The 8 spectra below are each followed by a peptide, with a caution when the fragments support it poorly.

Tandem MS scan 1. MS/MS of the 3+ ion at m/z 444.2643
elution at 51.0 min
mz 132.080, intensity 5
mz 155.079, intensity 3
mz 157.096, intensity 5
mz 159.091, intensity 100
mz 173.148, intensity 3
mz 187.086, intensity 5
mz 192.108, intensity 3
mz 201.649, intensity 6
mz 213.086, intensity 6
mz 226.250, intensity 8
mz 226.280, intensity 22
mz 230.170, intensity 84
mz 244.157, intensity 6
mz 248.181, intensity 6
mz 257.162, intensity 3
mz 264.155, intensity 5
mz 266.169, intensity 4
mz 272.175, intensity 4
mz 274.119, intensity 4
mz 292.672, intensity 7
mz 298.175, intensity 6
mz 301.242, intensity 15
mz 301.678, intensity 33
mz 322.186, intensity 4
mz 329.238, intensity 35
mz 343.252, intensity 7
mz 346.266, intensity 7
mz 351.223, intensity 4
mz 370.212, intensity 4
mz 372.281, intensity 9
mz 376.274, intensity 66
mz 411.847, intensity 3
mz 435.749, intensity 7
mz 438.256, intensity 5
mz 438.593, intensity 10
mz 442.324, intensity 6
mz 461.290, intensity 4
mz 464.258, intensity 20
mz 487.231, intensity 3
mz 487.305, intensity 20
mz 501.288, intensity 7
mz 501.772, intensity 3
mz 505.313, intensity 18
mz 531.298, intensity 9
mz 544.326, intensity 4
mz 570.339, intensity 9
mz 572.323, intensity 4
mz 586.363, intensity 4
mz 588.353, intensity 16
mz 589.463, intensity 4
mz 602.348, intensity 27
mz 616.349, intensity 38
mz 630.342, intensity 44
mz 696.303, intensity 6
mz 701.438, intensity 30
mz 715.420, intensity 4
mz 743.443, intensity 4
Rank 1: [TMT6plex]-VDWLT[Dehydrated]EK[TMT6plex] [good]
Share of listed intensity explained: 64%
Assigned peaks: y1 (376.274), y2 (505.313), y3 (588.353), y4 (701.438), y4 2+ (351.223), y6 2+ (501.772), b1 (329.238), b3 (630.342), y2-H2O (487.305), y2-H2O 2+ (244.157), y3-H2O (570.339), y5-NH3 2+ (435.749), a1 (301.242), a3 (602.348), precursor-H2O 3+ (438.256), precursor-NH3 3+ (438.593), int T[Dehydrated]E (213.086), immonium W (159.091), intact tag (230.170)

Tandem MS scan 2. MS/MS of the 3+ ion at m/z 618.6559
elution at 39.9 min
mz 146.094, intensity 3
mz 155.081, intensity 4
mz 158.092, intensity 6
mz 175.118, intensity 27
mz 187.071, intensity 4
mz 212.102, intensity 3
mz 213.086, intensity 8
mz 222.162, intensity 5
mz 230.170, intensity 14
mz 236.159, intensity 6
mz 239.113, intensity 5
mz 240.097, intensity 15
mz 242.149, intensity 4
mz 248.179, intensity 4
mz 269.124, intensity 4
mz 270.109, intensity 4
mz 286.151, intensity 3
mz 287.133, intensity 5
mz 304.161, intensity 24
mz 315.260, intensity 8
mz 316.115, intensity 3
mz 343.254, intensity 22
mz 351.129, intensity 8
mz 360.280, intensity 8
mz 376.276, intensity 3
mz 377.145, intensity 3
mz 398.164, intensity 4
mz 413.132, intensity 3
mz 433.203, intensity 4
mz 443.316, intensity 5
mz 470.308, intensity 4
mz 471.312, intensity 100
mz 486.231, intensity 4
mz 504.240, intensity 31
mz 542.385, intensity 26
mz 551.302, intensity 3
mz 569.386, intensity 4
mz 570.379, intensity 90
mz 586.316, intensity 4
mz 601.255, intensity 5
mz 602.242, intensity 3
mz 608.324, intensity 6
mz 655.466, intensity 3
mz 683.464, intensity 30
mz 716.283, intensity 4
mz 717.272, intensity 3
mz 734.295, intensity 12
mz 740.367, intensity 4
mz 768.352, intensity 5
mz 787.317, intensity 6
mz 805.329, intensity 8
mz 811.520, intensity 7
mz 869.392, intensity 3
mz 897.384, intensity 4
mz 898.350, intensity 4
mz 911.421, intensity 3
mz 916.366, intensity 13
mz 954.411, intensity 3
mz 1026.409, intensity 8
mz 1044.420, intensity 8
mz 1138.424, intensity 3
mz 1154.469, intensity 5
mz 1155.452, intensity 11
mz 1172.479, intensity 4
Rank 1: none found

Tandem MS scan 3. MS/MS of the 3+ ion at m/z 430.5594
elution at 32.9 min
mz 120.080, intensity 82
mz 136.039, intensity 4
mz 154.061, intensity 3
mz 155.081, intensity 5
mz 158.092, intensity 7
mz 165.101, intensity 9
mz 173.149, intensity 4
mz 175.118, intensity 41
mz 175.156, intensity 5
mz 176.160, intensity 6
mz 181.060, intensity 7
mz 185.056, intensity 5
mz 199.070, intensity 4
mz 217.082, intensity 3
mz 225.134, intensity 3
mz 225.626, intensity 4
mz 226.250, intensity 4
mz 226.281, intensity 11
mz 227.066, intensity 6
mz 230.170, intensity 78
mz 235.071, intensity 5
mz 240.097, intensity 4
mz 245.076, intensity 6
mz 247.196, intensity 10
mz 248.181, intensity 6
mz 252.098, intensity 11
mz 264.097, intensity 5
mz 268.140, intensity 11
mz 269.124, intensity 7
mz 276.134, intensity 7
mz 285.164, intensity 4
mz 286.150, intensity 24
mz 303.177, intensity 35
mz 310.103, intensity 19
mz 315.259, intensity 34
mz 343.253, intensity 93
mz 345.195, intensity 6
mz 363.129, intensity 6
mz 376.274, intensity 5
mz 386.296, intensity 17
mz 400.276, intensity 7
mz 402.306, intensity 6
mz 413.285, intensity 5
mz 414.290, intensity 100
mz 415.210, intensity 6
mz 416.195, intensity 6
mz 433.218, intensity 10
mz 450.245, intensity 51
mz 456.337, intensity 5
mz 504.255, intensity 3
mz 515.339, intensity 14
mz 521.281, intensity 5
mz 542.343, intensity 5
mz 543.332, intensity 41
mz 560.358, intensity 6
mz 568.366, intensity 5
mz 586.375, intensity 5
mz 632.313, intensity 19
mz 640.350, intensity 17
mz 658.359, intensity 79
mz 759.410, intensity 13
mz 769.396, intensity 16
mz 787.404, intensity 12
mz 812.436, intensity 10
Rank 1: [TMT6plex]-LAEDE[Dehydrated]AFQR [fair]; else [TMT6plex]-LAED[Dehydrated]EAFQR [speculative]
Species: Homo sapiens
Assigned peaks, taking the likeliest candidate: y1 (175.118), y2 (303.177), y3 (450.245), y3 2+ (225.626), y4 (521.281), y5 (632.313), b1 (343.253), b2 (414.290), b3 (543.332), b4 (658.359), b5 (769.396), y1-NH3 (158.092), y2-H2O (285.164), y2-NH3 (286.150), y3-NH3 (433.218), y4-NH3 (504.255), b4-H2O (640.350), a1 (315.259), a2 (386.296), a3 (515.339), int DE[Dehydrated]-CO (199.070), int ED-CO (217.082), int DE[Dehydrated] (227.066), int ED (245.076), int FQ (276.134), immonium F (120.080), intact tag (230.170)

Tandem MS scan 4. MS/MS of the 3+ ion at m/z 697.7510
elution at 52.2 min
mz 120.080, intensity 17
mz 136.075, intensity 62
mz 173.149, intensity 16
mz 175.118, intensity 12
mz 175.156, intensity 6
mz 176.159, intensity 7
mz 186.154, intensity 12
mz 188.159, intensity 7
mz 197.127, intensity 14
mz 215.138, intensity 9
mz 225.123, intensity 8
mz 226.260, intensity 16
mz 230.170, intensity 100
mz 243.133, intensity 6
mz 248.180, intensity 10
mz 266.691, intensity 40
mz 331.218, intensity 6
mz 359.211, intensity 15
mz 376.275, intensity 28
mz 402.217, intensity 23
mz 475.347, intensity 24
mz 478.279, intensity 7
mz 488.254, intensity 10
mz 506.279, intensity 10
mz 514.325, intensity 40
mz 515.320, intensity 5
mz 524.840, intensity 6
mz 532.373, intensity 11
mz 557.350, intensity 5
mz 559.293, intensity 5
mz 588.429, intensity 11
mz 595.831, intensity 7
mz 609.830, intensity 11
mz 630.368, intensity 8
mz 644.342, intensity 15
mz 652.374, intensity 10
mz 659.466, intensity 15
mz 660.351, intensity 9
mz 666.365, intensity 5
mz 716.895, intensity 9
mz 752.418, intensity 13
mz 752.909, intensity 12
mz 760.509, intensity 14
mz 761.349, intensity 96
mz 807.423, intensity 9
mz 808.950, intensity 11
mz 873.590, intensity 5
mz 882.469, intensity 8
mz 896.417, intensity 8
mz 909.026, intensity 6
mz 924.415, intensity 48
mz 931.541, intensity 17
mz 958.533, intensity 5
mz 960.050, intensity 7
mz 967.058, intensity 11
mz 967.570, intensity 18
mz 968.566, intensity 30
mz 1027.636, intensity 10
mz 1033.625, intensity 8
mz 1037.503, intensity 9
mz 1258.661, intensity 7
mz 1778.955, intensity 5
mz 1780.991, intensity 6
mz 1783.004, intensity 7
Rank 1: [TMT6plex]-GDIE[Carbamidomethyl]K[TMT6plex]C[Carbamidomethyl]LTAIVK[TMT6plex] [fair]
Assigned peaks: y1 (376.275), y2 (475.347), y3 (588.429), y4 (659.466), y5 (760.509), y6 (873.590), y7 (1033.625), b2 (402.217), b6 2+ (609.830), b7 2+ (666.365), b8 2+ (716.895), b9 2+ (752.418), b10 2+ (808.950), intact tag (230.170)

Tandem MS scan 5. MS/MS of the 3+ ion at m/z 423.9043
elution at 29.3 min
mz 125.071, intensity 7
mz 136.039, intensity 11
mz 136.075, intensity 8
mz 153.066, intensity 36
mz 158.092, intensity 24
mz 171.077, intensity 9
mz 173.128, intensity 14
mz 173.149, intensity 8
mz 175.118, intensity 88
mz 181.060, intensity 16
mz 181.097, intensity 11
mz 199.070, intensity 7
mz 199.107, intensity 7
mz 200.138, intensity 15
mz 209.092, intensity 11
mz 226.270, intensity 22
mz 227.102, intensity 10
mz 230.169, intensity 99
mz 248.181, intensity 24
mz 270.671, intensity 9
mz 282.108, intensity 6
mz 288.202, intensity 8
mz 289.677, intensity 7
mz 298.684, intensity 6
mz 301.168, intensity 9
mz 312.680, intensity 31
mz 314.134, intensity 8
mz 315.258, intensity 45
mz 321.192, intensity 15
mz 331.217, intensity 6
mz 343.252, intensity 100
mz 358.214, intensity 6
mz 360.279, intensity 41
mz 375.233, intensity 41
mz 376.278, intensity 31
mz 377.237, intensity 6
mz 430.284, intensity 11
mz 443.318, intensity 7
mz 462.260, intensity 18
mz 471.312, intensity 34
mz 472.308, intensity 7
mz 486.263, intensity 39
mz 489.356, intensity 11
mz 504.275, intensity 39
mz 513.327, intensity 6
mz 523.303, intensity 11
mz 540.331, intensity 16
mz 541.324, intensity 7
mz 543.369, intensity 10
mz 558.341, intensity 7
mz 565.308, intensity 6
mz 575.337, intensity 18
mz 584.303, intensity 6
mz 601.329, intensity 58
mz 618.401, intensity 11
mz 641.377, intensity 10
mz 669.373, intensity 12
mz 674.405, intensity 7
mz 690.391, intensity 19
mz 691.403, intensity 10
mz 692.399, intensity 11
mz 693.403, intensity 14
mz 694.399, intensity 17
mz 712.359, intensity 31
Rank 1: [TMT6plex]-LQS[Dehydrated]EPESIR [tentative]; else [TMT6plex]-LQSE[Dehydrated]PESIR [speculative]
Species: Homo sapiens
Assigned peaks, taking the likeliest candidate: y1 (175.118), y2 (288.202), y3 (375.233), y4 (504.275), y5 (601.329), y5 2+ (301.168), b1 (343.252), b2 (471.312), b3 (540.331), b4 (669.373), y1-NH3 (158.092), y4-H2O (486.263), y5-NH3 (584.303), y6-H2O (712.359), b3-NH3 (523.303), a1 (315.258), a2 (443.318), a4 (641.377), int S[Dehydrated]E-CO (171.077), int S[Dehydrated]E-H2O (181.060), int S[Dehydrated]E (199.070), int EP-CO (199.107), int EP-H2O (209.092), int EP (227.102), int PES (314.134), intact tag (230.169)

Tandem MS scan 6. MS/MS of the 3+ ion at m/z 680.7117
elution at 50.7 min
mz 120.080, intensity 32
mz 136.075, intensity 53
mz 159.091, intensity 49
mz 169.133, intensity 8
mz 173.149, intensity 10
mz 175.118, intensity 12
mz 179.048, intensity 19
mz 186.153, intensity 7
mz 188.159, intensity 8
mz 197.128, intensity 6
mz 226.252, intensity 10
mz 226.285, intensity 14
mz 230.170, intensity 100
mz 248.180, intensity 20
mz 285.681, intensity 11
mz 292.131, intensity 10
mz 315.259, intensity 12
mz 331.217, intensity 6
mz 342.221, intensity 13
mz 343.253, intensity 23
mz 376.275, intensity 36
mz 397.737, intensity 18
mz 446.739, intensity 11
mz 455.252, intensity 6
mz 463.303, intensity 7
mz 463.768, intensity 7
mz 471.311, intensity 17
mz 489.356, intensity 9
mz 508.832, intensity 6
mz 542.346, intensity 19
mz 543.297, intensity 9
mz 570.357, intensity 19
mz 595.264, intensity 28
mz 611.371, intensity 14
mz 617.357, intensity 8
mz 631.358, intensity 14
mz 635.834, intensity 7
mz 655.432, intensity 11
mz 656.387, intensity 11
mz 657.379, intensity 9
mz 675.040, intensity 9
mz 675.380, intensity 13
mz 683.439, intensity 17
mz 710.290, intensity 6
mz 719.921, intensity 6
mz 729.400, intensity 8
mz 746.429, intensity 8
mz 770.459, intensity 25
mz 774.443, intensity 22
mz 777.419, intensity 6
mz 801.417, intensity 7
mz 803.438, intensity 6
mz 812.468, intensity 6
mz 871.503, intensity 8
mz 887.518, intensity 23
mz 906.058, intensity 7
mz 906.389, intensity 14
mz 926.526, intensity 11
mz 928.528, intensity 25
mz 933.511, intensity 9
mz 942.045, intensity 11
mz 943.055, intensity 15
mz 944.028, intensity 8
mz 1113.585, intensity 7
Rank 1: [TMT6plex]-LQALDTGWNELH[Carbamidomethyl]K[TMT6plex] [good]
Share of listed intensity explained: 48%
Species: Homo sapiens
Assigned peaks: y1 (376.275), y2 (570.357), y2 2+ (285.681), y3 (683.439), y3 2+ (342.221), y4 (812.468), y5 (926.526), y5 2+ (463.768), y8 2+ (635.834), b1 (343.253), b2 (471.311), b3 (542.346), b4 (655.432), b5 (770.459), b6 (871.503), b7 (928.528), y4-H2O 2+ (397.737), y5-NH3 2+ (455.252), a1 (315.259), precursor-NH3 3+ (675.040), immonium W (159.091), intact tag (230.170), precursor-NH3 3+ iso1 (675.380)

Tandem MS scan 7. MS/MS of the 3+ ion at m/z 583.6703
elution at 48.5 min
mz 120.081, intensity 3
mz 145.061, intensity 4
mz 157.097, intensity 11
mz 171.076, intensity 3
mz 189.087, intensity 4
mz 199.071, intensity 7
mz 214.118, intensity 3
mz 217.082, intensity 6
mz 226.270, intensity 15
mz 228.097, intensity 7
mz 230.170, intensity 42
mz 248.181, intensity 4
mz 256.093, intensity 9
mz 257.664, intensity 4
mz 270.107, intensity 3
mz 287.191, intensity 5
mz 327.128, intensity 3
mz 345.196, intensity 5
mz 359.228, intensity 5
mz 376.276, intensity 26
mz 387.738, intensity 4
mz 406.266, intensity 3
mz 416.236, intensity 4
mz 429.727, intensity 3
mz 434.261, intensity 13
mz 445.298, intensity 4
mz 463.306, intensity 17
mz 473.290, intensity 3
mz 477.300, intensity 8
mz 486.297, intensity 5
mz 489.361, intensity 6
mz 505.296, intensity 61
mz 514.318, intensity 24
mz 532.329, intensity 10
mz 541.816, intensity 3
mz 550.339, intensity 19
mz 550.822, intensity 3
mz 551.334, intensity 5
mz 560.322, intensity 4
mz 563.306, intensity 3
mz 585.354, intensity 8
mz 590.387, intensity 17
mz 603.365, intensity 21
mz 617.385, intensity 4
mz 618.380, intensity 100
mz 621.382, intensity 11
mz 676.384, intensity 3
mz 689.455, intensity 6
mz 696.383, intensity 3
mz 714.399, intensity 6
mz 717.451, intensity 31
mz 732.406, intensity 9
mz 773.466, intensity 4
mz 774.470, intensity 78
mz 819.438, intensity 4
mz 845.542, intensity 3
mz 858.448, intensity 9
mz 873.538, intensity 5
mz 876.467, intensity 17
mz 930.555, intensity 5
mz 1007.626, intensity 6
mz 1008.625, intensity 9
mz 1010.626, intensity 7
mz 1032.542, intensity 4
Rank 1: [TMT6plex]-GFALVGVGSEAS[Dehydrated]SK[TMT6plex] [fair]; else [TMT6plex]-GFALVGVGSE[Dehydrated]ASSK[TMT6plex] [speculative]; else [TMT6plex]-GFALVGVGSEASS[Dehydrated]K[TMT6plex] [speculative]
Species: Homo sapiens
Assigned peaks, taking the likeliest candidate: y1 (376.276), y2 (463.306), y3 (532.329), y4 (603.365), y5 (732.406), y6 (819.438), y7 (876.467), y9 (1032.542), b1 (287.191), b2 (434.261), b3 (505.296), b4 (618.380), b5 (717.451), b6 (774.470), b7 (873.538), b8 (930.555), y2-H2O (445.298), y3-H2O (514.318), y3-H2O 2+ (257.664), y4-H2O (585.354), y5-H2O (714.399), y7-H2O (858.448), y7-H2O 2+ (429.727), a2 (406.266), a3 (477.300), a4 (590.387), a5 (689.455), a7 (845.542), int GS (145.061), int VG (157.097), int SE-CO (189.087), int SE-H2O (199.071), int GVG (214.118), int SE (217.082), int AS[Dehydrated]S (228.097), int EAS[Dehydrated] (270.107), immonium F (120.081), intact tag (230.170)

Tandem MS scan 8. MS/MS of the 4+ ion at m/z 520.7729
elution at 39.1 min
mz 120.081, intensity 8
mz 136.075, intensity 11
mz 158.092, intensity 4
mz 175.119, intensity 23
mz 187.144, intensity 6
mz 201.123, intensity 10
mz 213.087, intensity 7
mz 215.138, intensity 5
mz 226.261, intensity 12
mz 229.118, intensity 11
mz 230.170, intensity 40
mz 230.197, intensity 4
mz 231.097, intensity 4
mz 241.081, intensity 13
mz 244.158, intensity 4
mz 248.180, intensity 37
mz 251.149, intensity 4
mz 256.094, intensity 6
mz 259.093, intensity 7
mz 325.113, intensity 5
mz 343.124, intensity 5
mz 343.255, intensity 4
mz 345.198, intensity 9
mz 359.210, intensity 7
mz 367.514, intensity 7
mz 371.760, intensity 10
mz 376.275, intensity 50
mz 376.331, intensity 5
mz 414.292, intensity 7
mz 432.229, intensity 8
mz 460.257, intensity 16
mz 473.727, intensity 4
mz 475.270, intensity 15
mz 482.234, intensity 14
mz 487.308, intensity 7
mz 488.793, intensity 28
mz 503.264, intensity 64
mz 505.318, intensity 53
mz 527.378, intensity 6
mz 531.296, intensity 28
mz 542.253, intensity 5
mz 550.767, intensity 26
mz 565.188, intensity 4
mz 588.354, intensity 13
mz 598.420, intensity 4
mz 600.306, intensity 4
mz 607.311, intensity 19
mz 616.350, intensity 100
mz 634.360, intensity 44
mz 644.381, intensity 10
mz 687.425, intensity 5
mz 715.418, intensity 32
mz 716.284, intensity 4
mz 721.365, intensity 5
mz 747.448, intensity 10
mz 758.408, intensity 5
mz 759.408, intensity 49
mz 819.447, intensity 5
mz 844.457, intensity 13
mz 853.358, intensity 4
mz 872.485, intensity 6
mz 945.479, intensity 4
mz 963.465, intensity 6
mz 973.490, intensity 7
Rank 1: [TMT6plex]-DSALVEESN[Deamidated]GTLEEK[TMT6plex] [good]
Share of listed intensity explained: 55%
Species: Homo sapiens
Assigned peaks: y1 (376.275), y2 (505.318), y3 (634.360), y4 (747.448), b1 (345.198), b2 (432.229), b3 (503.264), b4 (616.350), b5 (715.418), b6 (844.457), y2-H2O (487.308), y2-H2O 2+ (244.158), a3 (475.270), a4 (588.354), a5 (687.425), int TL-CO (187.144), int VE-CO (201.123), int TL (215.138), int VE (229.118), int EE-CO (231.097), int EE-H2O (241.081), int EE (259.093), intact tag (230.170)

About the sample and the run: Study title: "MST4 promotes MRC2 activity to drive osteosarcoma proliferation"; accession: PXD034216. The sample was sourced from Homo sapiens. Conditions of this sample: strain: SaOS-2; material: osteosarcoma cells; tmt mix: MST4 overexpression and empty vector control, three replicates each. The digestion used trypsin. Instrument = Orbitrap Fusion; fragmentation = HCD.